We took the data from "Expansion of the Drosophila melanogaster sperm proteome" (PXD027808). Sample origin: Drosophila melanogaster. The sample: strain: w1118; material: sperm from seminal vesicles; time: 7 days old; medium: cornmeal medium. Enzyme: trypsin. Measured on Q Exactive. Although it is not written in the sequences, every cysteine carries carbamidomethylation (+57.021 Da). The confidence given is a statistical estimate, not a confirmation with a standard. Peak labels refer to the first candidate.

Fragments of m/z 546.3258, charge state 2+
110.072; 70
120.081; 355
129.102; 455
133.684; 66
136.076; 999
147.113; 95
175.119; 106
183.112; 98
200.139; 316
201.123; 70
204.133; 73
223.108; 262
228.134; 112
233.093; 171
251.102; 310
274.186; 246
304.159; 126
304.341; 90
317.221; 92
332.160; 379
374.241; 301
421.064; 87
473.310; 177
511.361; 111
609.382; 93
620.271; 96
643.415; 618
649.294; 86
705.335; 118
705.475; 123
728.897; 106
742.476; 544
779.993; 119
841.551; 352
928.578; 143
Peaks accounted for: 147.113 [y1 +K], 204.133 [y2 +G], 317.221 [y3 +L], 374.241 [y4 +G], 473.310 [y5 +V], 643.415 [y7 +AV], 742.476 [y8 +V], 841.551 [y9 +V], 928.578 [y10 +S], 251.102 [b2 +YS], 129.102 [y1-H2O], 233.093 [b2-H2O], 332.160 [b3-H2O], 223.108 [a2], 228.134 [internal GLG], 136.076 [imm(Y)]
Sequence: YSVVAVVGLGK - high
Modified residues: none | Formula: C51H86N12O14 | Monoisotopic mass: 1090.6386 Da | Precursor error: -1.5 ppm | Matched intensity: 67% | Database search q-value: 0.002 | From protein: Cytosol aminopeptidase (S-Lap1, Q9VSM6) | Position in protein: 119-129 | Measured neutral mass: 1090.637 Da | Order not shown by the fragments: A5-V6